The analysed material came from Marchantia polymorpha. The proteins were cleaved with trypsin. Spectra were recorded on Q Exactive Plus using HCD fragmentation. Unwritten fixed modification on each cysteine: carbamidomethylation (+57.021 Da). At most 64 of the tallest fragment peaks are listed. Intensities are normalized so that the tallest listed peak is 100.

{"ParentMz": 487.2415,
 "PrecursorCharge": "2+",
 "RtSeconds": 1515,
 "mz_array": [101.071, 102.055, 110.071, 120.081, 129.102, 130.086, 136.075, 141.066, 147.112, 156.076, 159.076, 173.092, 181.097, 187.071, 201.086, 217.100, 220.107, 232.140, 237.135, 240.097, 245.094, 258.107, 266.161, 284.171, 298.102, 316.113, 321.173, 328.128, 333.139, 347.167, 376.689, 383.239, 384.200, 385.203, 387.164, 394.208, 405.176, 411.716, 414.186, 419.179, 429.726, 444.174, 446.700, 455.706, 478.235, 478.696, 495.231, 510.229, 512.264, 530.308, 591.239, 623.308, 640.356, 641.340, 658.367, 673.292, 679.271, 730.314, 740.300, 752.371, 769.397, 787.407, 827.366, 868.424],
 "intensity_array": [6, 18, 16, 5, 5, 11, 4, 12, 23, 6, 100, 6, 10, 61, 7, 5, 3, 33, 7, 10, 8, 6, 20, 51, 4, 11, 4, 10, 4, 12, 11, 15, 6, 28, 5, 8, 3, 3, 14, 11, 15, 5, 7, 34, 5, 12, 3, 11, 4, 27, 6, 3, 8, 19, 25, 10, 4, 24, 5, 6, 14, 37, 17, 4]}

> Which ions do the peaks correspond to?
ion	m/z
y1 +K	147.112
y2 +H	284.171
y3 +V	383.239
y4 +F	530.308
y5 +Q	658.367
y6 +E	787.407
y6^2+	394.208
y7^2+ +A	429.726
b2 +DA	187.071
b3 +E	316.113
b4 +Q	444.174
b5 +F	591.239
b7 +VH	827.366
b7^2+	414.186
y1-H2O	129.102
y1-NH3	130.086
y2-H2O	266.161
y5-NH3	641.340
y5-NH3^2+	321.173
y6-H2O	769.397
y6-H2O^2+	385.203
b3-H2O	298.102
a2	159.076
p-H2O^2+	478.235
internal AE-CO	173.092
internal AE	201.086
internal VH	237.135
internal EQ-H2O	240.097
internal EQ	258.107
internal FVH	384.200
internal EQF-H2O	387.164
internal EQF	405.176
internal QFVH	512.264
immonium Q	101.071
immonium E	102.055
immonium H	110.071
immonium F	120.081

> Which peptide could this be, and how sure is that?
DAEQFVHK
Est. probability: 99%
Likely interfering peptide: M(ox)PGYYDGR [z=2] - y2 232.140, b2 245.094, y3 347.167, y4 510.229, y5 673.292, y6 730.314